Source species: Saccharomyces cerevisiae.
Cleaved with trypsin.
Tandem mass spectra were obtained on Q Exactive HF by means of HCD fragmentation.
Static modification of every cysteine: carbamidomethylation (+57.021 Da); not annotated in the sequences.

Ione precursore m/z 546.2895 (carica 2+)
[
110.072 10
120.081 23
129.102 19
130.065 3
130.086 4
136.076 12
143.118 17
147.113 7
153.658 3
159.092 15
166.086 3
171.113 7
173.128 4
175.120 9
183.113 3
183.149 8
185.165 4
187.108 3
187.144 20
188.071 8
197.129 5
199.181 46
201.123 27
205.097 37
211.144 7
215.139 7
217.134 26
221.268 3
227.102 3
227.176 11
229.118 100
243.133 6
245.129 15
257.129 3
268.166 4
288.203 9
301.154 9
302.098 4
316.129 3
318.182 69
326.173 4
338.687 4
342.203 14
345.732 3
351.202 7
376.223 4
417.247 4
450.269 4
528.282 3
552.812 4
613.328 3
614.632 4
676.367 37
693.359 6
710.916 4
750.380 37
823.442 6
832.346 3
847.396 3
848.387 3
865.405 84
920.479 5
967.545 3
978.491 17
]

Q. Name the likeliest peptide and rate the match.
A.
  LLDGFEELR	very high, 99%

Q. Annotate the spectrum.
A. y7 = 865.405, a2 = 199.181, y6 = 750.380, F immonium = 120.081, y8 = 978.491, b3 = 342.203, b2 = 227.176, y1 = 175.120, y2 = 288.203, y5 = 693.359, y3 = 417.247, y7-17 = 848.387, y7-18 = 847.396, b5-18 = 528.282